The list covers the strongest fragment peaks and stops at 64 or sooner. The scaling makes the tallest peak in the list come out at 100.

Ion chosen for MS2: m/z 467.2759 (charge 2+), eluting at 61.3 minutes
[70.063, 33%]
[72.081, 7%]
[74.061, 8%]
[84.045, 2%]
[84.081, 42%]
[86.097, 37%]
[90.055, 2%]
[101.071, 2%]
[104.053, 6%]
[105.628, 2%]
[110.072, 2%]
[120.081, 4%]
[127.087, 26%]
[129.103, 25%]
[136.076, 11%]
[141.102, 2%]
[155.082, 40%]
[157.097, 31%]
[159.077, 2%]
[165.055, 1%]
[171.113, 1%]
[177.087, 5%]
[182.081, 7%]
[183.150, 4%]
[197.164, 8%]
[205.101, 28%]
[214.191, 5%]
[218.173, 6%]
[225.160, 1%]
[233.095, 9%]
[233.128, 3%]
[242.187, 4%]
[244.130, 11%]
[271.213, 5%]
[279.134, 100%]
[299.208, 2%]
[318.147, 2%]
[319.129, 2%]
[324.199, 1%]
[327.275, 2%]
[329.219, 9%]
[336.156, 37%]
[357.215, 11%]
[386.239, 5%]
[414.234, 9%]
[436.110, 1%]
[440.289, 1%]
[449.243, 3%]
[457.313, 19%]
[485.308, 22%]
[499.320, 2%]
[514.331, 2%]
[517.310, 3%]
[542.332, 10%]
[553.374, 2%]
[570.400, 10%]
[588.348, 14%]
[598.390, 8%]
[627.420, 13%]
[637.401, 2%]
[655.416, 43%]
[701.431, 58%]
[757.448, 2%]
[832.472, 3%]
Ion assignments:
V immonium	72.081
K-NH3 immonium	84.081
L/I immonium	86.097
internal GP-CO	127.087
internal GV-CO	129.103
Y immonium	136.076
internal GP	155.082
internal GV	157.097
internal IG	171.113
y1	182.081
a2	214.191
b2-NH3	225.160
b2	242.187
internal SGV	244.130
y2	279.134
y3-H2O	318.147
b3	329.219
y3	336.156
internal ISGV	357.215
b4	386.239
y4	449.243
a5	457.313
b5	485.308
a6	570.400
b6	598.390
a7	627.420
b7-H2O	637.401
b7	655.416
Call: KISGVIGPY [very high, 99%]
Mods: none; Elemental formula: C44H72N10O12; Monoisotopic mass: 932.5331 Da; Share of listed intensity explained: 68%; Cleavages seen: 7 of 8; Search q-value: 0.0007; Protein: Laminin subunit beta-1 (LAMB1, P07942); Residues: 1208-1216; Taxon: Homo sapiens; Observed mass: 932.537 Da; Order not shown by the fragments: K1-I2
Probable co-eluting peptide: TMLARLASA, 2+, precursor 467.26. Ions: y1 90.055, y2 177.087, b2 233.095, y5 517.310, y6 588.348, y7 701.431, y8 832.472

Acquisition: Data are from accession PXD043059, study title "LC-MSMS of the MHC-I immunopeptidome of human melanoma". In terms of species, the sample is from Homo sapiens. Sample conditions: extract: MHC class I immunoprecipitated peptides. Enzyme field: none; sample not digested. Run on orbitrap.